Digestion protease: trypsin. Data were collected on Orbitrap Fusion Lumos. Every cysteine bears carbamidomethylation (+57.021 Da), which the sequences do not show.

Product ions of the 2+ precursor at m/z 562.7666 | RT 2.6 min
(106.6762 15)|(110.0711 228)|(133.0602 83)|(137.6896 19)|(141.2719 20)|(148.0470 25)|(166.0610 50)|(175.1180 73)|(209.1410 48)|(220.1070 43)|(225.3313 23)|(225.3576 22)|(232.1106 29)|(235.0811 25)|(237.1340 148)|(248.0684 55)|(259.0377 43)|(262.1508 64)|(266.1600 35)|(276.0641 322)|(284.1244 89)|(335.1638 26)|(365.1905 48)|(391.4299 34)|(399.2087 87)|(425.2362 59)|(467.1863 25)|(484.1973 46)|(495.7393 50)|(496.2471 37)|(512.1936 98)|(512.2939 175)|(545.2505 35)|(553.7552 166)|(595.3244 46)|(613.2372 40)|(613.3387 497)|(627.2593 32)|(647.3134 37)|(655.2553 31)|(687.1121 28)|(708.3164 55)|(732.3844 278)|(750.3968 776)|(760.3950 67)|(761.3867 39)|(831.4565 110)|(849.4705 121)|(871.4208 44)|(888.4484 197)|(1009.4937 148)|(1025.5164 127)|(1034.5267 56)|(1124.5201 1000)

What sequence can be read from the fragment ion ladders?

Precursor: m/z 562.7666; charge: 2+; neutral mass: 1123.519 Da.

y ions in order from the C-terminus, measured from water plus a proton (19.018):
y1 175.1180: +156.1002 = R
y2 262.1508: +87.0328 = S
y3 399.2087: +137.0579 = H
y4 512.2939: +113.0852 = L/I
y5 613.3387: +101.0448 = T
y6 750.3968: +137.0581 = H
y7 849.4705: +99.0737 = V
y8 1009.4937: +160.0232 = C(+57.02)
Remainder from the last y ion to MH+: 115.03 = D

b series (read from the N-terminus; start 1.007, a proton):
b2 276.0641: +275.0568 = a gap (could be C(+57.02) + D, in either order)
b4 512.1936: +236.1295 = a gap (could be H + V, in either order)
b5 613.2372: +101.0436 = T

The peptide in the match is DCVHTLHSR, at 1123.519 Da by calculation. Telling L from I takes more than these masses.

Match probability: 99%
Fragment matches:
1124.5201: p
750.3968: y6
613.3387: y5
276.0641: b2
732.3844: y6-H2O
110.0711: Imm-H
512.2939: y4
553.7552: p-H2O²⁺
237.1340: internal VH
1009.4937: y8
849.4705: y7
831.4565: y7-H2O
512.1936: b4
399.2087: y3
175.1180: y1
262.1508: y2
425.2362: y7²⁺
248.0684: a2
708.3164: b6-H2O
209.1410: internal VH-CO
484.1973: a4
595.3244: y5-H2O
613.2372: b5
496.2471: y8-H2O²⁺